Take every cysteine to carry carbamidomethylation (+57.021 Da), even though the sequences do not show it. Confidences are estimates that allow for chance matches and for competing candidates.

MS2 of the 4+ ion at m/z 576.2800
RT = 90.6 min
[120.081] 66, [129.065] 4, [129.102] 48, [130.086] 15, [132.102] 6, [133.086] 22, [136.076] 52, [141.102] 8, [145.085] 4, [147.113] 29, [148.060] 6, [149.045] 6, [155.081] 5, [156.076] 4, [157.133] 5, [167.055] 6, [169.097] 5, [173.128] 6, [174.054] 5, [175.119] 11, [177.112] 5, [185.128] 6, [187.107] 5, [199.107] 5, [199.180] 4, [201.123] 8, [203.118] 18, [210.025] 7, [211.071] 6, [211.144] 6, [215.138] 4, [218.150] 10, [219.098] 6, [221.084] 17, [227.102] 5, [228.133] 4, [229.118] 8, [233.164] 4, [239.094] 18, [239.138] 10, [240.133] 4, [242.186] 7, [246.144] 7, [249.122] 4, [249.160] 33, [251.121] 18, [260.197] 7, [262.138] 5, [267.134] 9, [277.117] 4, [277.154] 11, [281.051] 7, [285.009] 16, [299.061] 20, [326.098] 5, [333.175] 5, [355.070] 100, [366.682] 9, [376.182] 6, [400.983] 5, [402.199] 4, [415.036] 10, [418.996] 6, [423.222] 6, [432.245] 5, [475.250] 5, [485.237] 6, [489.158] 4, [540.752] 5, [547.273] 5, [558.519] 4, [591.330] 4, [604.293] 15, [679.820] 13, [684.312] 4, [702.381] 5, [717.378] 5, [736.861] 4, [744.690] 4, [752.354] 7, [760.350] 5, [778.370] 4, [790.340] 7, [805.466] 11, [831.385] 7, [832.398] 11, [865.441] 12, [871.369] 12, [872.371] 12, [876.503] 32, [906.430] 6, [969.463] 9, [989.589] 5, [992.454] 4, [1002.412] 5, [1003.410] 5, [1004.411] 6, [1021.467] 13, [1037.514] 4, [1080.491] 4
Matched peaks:
147.113 → y1 +K
262.138 → y2 +D
376.182 → y3 +N
475.250 → y4 +V
604.293 → y5 +E
717.378 → y6 +L
832.398 → y7 +D
969.463 → y8 +H
485.237 → y8^2+
679.820 → y11^2+ +AW[Trp->Kynurenin]Q
558.519 → y18^4+
169.097 → b2 +AP
684.312 → b6
831.385 → b7 +F
129.102 → y1-H2O
130.086 → y1-NH3
1080.491 → y9-NH3
540.752 → y9-NH3^2+
141.102 → a2
760.350 → internal PEKEEF
120.081 → Imm-F
Assignment: APEKEEFLAW[Trp->Kynurenin]QHDLEVNDK
Certainty: probable, 85%
Elemental formula: C102H152N26O35 | Monoisotopic mass: 2301.0913 Da | Precursor mass error: -0.2 ppm | Matched intensity: 26% | Source protein: 5'-AMP-activated protein kinase subunit beta-1 (PRKAB1, Q9Y478) | Location: 54-72 | Precursor neutral mass: 2301.091 Da

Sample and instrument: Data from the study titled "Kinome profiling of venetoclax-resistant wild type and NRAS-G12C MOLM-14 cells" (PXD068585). The sample was taken from Homo sapiens. Conditions of this sample: strain: MOLM-14; material: cells; genotype: NRAS G12C; extract: multiplexed kinase inhibitor bead enrichment. Digested with trypsin. For these measurements the instrument was Q Exactive HF and fragmentation was done by HCD.